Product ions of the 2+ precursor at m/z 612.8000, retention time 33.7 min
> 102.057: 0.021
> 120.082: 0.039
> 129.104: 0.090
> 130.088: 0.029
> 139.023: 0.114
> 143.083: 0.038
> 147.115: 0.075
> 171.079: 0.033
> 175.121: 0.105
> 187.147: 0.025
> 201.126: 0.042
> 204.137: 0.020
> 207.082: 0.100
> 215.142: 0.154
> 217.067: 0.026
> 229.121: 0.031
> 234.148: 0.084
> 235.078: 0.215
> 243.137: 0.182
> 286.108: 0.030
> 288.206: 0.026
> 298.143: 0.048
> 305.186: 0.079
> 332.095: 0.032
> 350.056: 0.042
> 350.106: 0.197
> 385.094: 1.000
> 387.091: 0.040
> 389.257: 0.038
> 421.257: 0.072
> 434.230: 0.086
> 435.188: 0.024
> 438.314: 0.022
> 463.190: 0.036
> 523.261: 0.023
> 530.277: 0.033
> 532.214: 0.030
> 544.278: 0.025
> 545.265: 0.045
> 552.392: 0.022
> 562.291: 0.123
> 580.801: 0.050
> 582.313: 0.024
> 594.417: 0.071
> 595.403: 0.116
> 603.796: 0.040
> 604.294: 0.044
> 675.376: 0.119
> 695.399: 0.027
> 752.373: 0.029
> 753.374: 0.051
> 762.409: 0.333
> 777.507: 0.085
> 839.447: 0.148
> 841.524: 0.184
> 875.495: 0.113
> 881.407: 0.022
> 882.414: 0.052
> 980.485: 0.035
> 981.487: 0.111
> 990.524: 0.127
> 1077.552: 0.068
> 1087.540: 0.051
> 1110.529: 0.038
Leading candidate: M(+15.99)SDLSIQEASK
Probability: 99%
Mods: oxidation on M1
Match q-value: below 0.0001
Order not fixed by the main ion series: none
Identified fragments:
102.057 Imm-E
129.104 y1-H2O
130.088 y1-NH3
147.115 y1
171.079 b2-CH4SO
207.082 a2
217.067 b2-H2O
234.148 y2
235.078 b2
286.108 b3-CH4SO
305.186 y3
332.095 b3-H2O
350.106 b3
434.230 y4
463.190 b4
530.277 y10-H2O++
532.214 b5-H2O
544.278 y5-H2O
545.265 y5-NH3
562.291 y5
580.801 prec-CH4SO++
603.796 prec-H2O++
604.294 prec-H2O++ isotope
675.376 y6
762.409 y7
875.495 y8
990.524 y9
1077.552 y10

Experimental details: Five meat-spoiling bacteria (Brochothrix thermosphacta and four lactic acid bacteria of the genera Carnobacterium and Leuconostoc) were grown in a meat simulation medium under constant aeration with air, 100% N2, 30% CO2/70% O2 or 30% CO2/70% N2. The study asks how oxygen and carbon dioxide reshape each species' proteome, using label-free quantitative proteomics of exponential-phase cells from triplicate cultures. The sample: material: bacterial cells; medium: meat simulation medium; time: exponential growth phase. The proteins were cleaved with trypsin. The instrument was Q Exactive HF-X, and the fragmentation method was HCD.